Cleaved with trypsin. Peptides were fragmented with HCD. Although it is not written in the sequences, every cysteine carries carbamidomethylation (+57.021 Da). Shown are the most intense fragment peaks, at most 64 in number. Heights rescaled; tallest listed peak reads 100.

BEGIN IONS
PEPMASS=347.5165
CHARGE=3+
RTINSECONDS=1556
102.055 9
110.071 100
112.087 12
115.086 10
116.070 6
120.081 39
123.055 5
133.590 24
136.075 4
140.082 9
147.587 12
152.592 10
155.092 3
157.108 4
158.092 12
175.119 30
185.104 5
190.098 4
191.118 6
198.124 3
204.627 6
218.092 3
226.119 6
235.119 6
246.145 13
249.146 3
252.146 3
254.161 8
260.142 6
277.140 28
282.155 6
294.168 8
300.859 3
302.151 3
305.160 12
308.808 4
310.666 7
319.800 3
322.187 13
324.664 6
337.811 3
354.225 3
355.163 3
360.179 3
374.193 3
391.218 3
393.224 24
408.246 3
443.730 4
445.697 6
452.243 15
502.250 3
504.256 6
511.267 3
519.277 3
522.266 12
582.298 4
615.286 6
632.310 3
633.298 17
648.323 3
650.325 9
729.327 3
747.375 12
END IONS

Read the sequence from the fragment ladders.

The precursor sits at m/z 347.5165 with charge 3+, so the neutral mass is 1039.528 Da.

The y-ion series, read from the C-terminus, with a start of 19.018 (water plus a proton):
y1 175.119: +156.101 = R
y2 322.187: +147.068 = F
y3 393.224: +71.037 = A
y4 522.266: +129.042 = E
y5 650.325: +128.059 = Q
y6 747.375: +97.050 = P
Last y ion to whole peptide (MH+): 293.16 = possibly H + R (order not shown)

The b-ion series, read from the N-terminus, with a start of 1.007 (one proton):
b2 294.168: +293.161 = possibly H + R (order not shown)
b3 391.218: +97.050 = P
b4 519.277: +128.059 = Q
b5 648.323: +129.046 = E
From the end of the b ladder to the whole peptide (MH+, less water): 374.20 = a stretch of undetermined residues

That gives <gap 293.161>PQEAFR; these steps do not settle the rest.

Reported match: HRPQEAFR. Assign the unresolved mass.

HR accounts for the 293.161 gap (calc. 293.160).
The whole peptide comes to 1039.531 Da, against 1039.528 measured.

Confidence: 99%
Matched peaks:
imm(E) 102.055
imm(H) 110.071
imm(R-NH3) 112.087
imm(F) 120.081
b2++ 147.587
y1-H2O 157.108
y1-NH3 158.092
y1 175.119
int PQ-CO 198.124
int PQ 226.119
int RP 254.161
b4++ 260.142
b2-NH3 277.140
b2 294.168
y2-NH3 305.160
y2 322.187
b5++ 324.664
int PQE 355.163
b6++ 360.179
y6++ 374.193
b3 391.218
y3 393.224
y7-NH3++ 443.730
y7++ 452.243
b4-NH3 502.250
y4-H2O 504.256
b4 519.277
y4 522.266
y5-H2O 632.310
y5-NH3 633.298
b5 648.323
y5 650.325
y6 747.375